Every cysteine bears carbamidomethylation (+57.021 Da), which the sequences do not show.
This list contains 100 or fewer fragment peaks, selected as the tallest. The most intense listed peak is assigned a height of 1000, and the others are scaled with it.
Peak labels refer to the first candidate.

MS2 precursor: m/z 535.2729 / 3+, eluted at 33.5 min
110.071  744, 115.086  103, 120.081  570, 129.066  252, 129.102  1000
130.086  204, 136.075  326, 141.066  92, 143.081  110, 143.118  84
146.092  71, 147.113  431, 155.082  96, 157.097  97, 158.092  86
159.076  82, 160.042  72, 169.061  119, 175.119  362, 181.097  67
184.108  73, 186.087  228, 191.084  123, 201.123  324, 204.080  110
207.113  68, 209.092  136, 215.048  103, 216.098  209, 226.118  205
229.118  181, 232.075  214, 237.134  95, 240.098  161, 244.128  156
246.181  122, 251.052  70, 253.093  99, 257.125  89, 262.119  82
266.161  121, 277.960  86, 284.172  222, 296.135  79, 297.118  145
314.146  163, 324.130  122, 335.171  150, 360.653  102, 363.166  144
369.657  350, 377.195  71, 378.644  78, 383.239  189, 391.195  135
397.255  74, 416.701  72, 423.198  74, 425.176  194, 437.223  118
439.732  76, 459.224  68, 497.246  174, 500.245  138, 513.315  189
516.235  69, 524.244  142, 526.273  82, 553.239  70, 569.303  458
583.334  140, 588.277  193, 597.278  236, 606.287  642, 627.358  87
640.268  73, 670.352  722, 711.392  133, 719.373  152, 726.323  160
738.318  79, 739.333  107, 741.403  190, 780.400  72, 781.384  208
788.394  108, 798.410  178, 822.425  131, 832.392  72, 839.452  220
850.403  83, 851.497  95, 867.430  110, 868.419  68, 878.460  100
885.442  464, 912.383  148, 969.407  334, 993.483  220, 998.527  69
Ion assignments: y1-H2O 129.10; imm H 110.07; y6 670.35; b6 606.29; imm F 120.08; y8 885.44; y5 569.30; y1 147.11; int(TGG) 216.10; y7-NH3 781.38; b2-H2O 226.12; y1-NH3 130.09; int(TGEH) 425.18; b6-H2O 588.28; y3 383.24; y7 798.41; b2 244.13; b7 719.37; int(TGGF) 363.17; y7-NH3++ 391.20; y2 246.18; int(GEH) 324.13; y8-H2O 867.43; b8-H2O 788.39; int(GGF) 262.12; int(GEHV) 423.20; y7-H2O 780.40; y9 998.53; b5 459.22; y8-NH3 868.42
ID: DKTGGFLSQTGEHVK - very strong
Monoisotopic mass: 1602.8002 Da; Precursor mass error: -2.1 ppm; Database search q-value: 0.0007; Residues the ladder does not order: D1-K2, T3-G5, G11-E12
Likely also present: ACQQWLHK [z=2] - b2 232.08; y2 284.17; y3 397.26; y4 583.33; y5 711.39; y6 839.45

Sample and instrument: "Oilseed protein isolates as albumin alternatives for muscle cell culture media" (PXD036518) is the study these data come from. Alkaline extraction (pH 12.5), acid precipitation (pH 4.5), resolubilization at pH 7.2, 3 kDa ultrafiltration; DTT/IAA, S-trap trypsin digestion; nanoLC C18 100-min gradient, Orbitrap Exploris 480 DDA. The sample: organism: Brassica napus; material: rapeseed protein isolate; extract: alkaline extraction, acid precipitation, soluble at pH 7.2, ultrafiltration 3 kDa. Proteins were digested with trypsin. Fragmentation was carried out by HCD, with Orbitrap Exploris 480 as the instrument.